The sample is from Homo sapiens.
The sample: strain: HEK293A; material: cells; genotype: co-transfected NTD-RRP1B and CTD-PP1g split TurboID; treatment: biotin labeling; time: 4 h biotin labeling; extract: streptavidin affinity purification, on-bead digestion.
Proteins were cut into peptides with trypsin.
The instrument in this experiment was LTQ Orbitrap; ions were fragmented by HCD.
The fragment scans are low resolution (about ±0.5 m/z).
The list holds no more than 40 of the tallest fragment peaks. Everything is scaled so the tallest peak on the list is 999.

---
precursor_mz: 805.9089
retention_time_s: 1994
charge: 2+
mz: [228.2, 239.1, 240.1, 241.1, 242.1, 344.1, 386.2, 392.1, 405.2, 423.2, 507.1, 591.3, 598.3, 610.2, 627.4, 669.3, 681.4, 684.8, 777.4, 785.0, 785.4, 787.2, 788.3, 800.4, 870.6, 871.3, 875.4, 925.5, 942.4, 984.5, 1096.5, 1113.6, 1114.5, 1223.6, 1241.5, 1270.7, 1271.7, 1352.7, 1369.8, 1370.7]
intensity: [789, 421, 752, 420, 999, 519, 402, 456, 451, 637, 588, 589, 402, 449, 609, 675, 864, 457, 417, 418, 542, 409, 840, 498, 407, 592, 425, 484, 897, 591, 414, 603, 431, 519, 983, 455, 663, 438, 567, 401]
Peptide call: AAVQKELSDMDYLK, 0.99
Modified residues: none
Calculated mass: 1609.8022 Da
Mass error: +0.7 ppm
Backbone bonds with an ion: 7 of 13
Organism: Homo sapiens
Order not fixed by the main ion series: A1-V3, S8-D9, M10-D11, Y12-K14
Ion assignments: 242.1 (b3); 405.2 (y3-H2O); 423.2 (y3); 627.4 (b6); 669.3 (y5); 871.3 (y7); 942.4 (b9); 984.5 (y8); 1113.6 (y9); 1114.5 (y9 M+1); 1241.5 (y10); 1369.8 (y11); 1370.7 (y11 M+1)